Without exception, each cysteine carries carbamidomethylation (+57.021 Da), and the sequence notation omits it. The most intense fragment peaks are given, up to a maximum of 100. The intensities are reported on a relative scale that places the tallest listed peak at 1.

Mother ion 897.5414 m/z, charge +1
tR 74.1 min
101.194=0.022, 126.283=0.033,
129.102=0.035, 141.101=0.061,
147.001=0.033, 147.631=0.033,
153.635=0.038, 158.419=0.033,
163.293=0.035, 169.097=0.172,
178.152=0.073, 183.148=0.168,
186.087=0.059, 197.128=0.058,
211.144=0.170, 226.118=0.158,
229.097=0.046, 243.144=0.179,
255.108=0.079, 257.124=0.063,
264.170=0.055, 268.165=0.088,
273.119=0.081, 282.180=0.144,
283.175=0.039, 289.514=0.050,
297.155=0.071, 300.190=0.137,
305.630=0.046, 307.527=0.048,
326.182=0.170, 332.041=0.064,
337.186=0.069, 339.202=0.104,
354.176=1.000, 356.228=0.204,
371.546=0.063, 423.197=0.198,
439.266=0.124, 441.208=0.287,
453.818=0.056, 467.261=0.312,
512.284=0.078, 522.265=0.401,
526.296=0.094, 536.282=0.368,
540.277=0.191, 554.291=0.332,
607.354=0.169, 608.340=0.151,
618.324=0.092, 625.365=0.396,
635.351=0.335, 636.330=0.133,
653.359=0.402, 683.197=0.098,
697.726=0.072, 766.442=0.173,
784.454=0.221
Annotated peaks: 784.45: y8+, 211.14: b2+ +LP, 282.18: b3+ +A, 339.20: b4+ +G, 467.26: b5+ +Q, 554.29: b6+ +S, 653.36: b7+ +V, 766.44: b8+ +L, 536.28: b6-H2O+, 635.35: b7-H2O+, 636.33: b7-NH3+, 183.15: a2+, 439.27: a5+, 526.30: a6+, 625.37: a7+, 226.12: int PAG, 255.11: int GQS-H2O, 257.12: int AGQ, 273.12: int GQS, 300.19: int SVL, 354.18: int PAGQ, 441.21: int PAGQS, 540.28: int PAGQSV
Best candidate: LPAGQSVLL (99%)
Intensity explained: 63%
Backbone bonds with an ion: 8 of 8
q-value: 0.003

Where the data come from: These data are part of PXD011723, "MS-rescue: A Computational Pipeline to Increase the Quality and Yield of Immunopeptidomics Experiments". The analysed material came from Homo sapiens. Peptides analyzed as is, no protease digest. Measured on Orbitrap Fusion Lumos.